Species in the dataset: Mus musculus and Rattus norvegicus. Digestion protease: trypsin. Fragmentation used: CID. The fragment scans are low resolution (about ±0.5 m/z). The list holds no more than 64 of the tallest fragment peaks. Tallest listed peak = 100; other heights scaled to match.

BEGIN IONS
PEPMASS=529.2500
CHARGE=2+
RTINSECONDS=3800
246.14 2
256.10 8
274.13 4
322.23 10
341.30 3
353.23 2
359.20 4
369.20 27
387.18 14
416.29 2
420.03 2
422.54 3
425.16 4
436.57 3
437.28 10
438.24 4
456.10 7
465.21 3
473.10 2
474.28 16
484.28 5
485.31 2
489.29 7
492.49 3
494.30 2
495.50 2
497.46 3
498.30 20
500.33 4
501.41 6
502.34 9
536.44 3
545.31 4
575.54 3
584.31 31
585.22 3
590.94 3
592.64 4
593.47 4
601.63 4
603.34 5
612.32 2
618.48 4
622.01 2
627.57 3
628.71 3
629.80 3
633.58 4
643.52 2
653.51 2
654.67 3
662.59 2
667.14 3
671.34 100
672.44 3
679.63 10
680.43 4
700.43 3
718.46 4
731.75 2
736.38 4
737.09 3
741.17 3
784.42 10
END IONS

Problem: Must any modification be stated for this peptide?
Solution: Yes, the peptide has formylation on the N-terminus.

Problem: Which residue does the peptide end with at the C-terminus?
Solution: That is arginine (R).

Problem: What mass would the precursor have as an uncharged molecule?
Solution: It comes to 1056.485 Da, via (m/z − 1.00728) × 2.

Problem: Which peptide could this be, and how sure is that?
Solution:
1) [+27.9949]-TGSISFDFR: 85%

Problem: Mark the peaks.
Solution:
mz,ion
671.34,y5
584.31,y4
369.20,b4-H2O
474.28,b5
387.18,b4
784.42,y6
322.23,y2
437.28,y3
256.10,b3-H2O
603.34,b6-H2O
274.13,b3
438.24,y3 isotope
736.38,b7
672.44,y5 isotope
585.22,y4 isotope
246.14,a3

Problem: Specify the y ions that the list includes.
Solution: y2, y3, y4, y5 and y6.

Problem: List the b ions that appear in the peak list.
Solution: b3, b4, b5 and b7.

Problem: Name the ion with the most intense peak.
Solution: At m/z 671.34 the ion is y5, which denotes the last 5 residues (SFDFR), charge 1+.

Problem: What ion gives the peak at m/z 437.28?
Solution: m/z 437.28, ion y3, the last 3 residues (DFR), charge 1+.